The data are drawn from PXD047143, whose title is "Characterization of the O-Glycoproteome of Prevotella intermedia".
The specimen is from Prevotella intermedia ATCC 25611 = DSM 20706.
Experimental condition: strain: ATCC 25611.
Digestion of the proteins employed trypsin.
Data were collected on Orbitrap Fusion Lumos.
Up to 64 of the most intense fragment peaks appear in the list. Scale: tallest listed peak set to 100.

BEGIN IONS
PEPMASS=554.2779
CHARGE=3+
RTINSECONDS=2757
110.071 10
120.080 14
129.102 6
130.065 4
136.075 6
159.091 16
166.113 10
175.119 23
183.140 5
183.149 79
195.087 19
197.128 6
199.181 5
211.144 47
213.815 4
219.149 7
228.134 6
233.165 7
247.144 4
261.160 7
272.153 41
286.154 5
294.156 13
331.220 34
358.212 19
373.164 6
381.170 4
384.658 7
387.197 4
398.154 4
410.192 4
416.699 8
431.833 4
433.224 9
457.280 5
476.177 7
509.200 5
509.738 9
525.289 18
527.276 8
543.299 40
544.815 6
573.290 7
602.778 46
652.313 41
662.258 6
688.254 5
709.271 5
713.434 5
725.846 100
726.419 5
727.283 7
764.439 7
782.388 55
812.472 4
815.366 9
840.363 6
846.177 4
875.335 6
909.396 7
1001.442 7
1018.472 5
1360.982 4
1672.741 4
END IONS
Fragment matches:
175.119	y1 +R
331.220	y2 +R
166.113	y2²⁺
543.299	y4 +PD
272.153	y4²⁺
416.699	y7²⁺ +SSD
1018.472	y8 +W
509.738	y8²⁺
602.778	y9²⁺ +W
652.313	y10²⁺ +V
725.846	y11²⁺ +F
782.388	y12²⁺ +L
211.144	b2 +PL
358.212	b3 +F
457.280	b4 +V
525.289	y4-H2O
815.366	y7-NH3
1001.442	y8-NH3
183.149	a2
219.149	int(FV-CO)
233.165	int(LF-CO)
247.144	int(FV)
261.160	int(LF)
286.154	int(VW)
373.164	int(WW)
433.224	int(FVW)
476.177	int(WSSD)
120.080	immonium F
159.091	immonium W
Plausible peptides: {"PLFVWWSSDPDRR": 0.99}
Elemental formula: C78H109N21O20
Theoretical neutral mass: 1659.8158 Da
Mass error: -2.3 ppm
Bond coverage: 9 of 12
Neutral mass: 1659.812 Da
Order not fixed by the main ion series: S7-D9, P10-D11